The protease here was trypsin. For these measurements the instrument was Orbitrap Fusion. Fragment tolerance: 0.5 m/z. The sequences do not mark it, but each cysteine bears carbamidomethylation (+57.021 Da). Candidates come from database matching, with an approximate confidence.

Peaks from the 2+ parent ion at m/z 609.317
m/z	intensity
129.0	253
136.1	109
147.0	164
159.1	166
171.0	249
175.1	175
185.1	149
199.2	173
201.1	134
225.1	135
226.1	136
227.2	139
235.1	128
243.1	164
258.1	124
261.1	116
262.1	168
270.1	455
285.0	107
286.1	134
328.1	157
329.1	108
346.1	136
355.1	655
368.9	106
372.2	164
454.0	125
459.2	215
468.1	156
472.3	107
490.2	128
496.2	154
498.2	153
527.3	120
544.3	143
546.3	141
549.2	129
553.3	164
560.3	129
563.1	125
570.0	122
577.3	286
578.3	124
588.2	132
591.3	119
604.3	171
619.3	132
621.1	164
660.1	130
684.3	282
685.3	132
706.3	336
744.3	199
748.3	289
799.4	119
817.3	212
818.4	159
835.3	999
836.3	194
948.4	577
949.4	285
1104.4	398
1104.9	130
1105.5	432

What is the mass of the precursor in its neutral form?
Subtract 1.00728 from the m/z and multiply the result by 2: 1216.619 Da.

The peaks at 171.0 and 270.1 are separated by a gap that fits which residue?
Here the gap is 99.1, a match for valine (V) with its residue mass of 99.1.

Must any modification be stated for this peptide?
Modifications to report: none.

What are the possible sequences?
IGVLEESEVDK [0.99]

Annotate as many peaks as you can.
129.0 y1-H2O; 147.0 y1; 171.0 b2; 262.1 y2; 270.1 b3; 490.2 y4; 577.3 y5; 578.3 y5 isotope; 706.3 y6; 817.3 y7-H2O; 835.3 y7; 836.3 y7 isotope; 948.4 y8; 949.4 y8 isotope; 1104.4 y10

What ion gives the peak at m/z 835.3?
The signal at m/z 835.3 is annotated y7: the last 7 residues (EESEVDK), charge 1+.

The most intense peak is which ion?
That's y7 at m/z 835.3, in other words the last 7 residues (EESEVDK), charge 1+.